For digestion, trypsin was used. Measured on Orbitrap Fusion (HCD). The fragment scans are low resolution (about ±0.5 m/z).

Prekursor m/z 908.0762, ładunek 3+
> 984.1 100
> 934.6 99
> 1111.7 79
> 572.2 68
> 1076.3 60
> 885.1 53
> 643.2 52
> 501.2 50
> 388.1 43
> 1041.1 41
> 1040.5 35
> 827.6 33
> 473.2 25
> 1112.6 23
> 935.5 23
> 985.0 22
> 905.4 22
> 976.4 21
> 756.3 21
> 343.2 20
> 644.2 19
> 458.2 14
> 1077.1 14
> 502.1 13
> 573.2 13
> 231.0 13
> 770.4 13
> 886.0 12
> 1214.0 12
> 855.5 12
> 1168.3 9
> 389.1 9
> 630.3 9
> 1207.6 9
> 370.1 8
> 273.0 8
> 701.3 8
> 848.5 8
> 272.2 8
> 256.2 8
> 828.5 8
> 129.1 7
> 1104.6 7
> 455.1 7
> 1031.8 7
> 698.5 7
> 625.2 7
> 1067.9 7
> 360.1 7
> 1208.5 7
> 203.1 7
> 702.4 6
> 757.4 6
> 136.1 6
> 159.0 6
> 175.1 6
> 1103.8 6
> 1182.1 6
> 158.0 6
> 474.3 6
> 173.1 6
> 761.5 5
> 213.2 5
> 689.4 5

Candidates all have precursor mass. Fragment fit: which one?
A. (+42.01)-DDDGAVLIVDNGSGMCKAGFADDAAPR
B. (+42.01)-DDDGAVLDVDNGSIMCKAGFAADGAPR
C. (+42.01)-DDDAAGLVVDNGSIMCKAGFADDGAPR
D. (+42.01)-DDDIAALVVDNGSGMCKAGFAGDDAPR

(+42.01)-DDDIAALVVDNGSGMCKAGFAGDDAPR, choice D. Matched b and y fragment ions: 10 for A, 10 for B, 16 for C and 30 for D.

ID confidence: 0.99
Peak identities: 175.1 [y1] | 272.2 [y2] | 343.2 [y3] | 458.2 [y4] | 630.3 [y6] | 701.3 [y7] | 848.5 [y8] | 905.4 [y9] | 976.4 [y10] | 1104.6 [y11] | 1207.6 [y12] | 698.5 [y14^2+] | 770.4 [y16^2+] | 827.6 [y17^2+] | 885.1 [y18^2+] | 934.6 [y19^2+] | 984.1 [y20^2+] | 1040.5 [y21^2+] | 1076.3 [y22^2+] | 1111.7 [y23^2+] | 1168.3 [y24^2+] | 158.0 [b1] | 273.0 [b2] | 388.1 [b3] | 501.2 [b4] | 572.2 [b5] | 643.2 [b6] | 756.3 [b7] | 855.5 [b8] | 689.4 [y14-H2O^2+] | 370.1 [b3-H2O] | 625.2 [b6-H2O] | 360.1 [a3] | 473.2 [a4] | 389.1 [b3 13C] | 502.1 [b4 13C] | 644.2 [b6 13C] | 757.4 [b7 13C] | 1208.5 [y12 13C]